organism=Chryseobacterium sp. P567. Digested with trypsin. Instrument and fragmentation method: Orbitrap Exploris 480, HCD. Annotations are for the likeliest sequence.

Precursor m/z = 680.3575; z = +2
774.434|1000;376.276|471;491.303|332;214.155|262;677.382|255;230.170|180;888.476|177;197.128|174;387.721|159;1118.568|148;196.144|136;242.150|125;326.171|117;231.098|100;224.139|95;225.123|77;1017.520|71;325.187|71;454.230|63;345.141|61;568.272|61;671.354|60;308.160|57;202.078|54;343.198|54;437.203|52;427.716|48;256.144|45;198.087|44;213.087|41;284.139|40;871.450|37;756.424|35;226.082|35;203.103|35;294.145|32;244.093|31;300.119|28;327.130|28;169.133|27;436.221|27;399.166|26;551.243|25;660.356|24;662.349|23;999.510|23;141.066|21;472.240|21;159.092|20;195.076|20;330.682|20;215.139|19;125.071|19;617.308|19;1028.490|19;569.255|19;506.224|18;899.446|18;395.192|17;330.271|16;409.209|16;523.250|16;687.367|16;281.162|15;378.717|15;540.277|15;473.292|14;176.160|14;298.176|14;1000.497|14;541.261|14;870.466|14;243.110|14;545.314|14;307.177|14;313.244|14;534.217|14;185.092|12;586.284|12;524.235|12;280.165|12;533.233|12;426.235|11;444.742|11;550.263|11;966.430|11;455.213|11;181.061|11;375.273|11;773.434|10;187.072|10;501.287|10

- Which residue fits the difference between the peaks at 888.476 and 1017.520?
  Observed difference: 129.044. Matching residue: glutamate (E). Residue mass: 129.043.

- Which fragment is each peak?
  159.092 imm(W)
197.128 internal LT-H2O
203.103 internal TE-CO
213.087 internal TE-H2O
214.155 a(2)
215.139 internal LT
224.139 b(2)-H2O
225.123 b(2)-NH3
226.082 internal EN-H2O
230.170 cleaved tag
231.098 internal TE
242.150 b(2)
244.093 internal EN
256.144 internal PW-CO
284.139 internal PW
325.187 b(3)-H2O
326.171 b(3)-NH3
327.130 internal TEN-H2O
343.198 b(3)
345.141 internal TEN
376.276 y(1)
378.717 y(4)-H2O^2+
387.721 y(4)^2+
399.166 internal PWD
444.742 y(5)^2+
454.230 b(4)-H2O
455.213 b(4)-NH3
472.240 b(4)
473.292 y(2)-H2O
491.303 y(2)
568.272 b(5)-H2O
569.255 b(5)-NH3
586.284 b(5)
660.356 y(3)-NH3
671.354 precursor-H2O^2+
677.382 y(3)
756.424 y(4)-H2O
774.434 y(4)
870.466 y(5)-H2O
871.450 y(5)-NH3
888.476 y(5)
966.430 b(8)-H2O
999.510 y(6)-H2O
1000.497 y(6)-NH3
1017.520 y(6)
1118.568 y(7)

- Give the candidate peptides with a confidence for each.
  QLTENPWDK[+229.1629]
Probability: 0.99

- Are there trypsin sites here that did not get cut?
  Missed sites: 0.

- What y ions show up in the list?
  y1, y2, y3, y4, y5, y6 and y7.